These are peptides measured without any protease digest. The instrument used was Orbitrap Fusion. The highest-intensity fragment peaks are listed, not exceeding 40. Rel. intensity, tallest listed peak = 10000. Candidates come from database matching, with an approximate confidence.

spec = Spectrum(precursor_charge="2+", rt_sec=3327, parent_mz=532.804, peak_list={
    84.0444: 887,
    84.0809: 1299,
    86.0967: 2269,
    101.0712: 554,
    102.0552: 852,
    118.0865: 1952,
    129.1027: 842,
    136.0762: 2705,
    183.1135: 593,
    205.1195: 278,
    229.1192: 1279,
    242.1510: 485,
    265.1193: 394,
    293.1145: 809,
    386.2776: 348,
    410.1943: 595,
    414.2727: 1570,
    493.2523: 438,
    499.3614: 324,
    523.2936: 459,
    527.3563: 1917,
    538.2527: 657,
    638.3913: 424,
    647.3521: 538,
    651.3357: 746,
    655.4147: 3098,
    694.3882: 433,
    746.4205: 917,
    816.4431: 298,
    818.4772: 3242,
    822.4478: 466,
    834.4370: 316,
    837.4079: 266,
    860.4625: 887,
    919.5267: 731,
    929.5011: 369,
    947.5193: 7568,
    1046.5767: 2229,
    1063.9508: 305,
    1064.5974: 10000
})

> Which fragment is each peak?
ion	m/z
y1	118.0865
y3	410.1943
y4	538.2527
y5	651.3357
b4	414.2727
b5	527.3563
b6	655.4147
b7	818.4772
b8	947.5193
y2-H2O	229.1192
b6-NH3	638.3913
b8-H2O	929.5011
a4	386.2776
a5	499.3614
a8	919.5267
parent	1064.5974
IQ internal	242.1510
YE-CO internal	265.1193
YE internal	293.1145
Imm-E-H2O	84.0444
Imm-K-NH3	84.0809
Imm-L/I	86.0967
Imm-Q	101.0712
Imm-E	102.0552
Imm-Y	136.0762

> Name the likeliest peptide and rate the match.
KTAIIQYEV 0.99

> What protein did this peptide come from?
Zinc finger MYM-type protein 1 (ZMYM1, Q5SVZ6), residues 195 to 203.

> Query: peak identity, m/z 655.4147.
m/z: 655.4147 | Ion: b6 | Description: the first 6 residues (KTAIIQ), charge 1+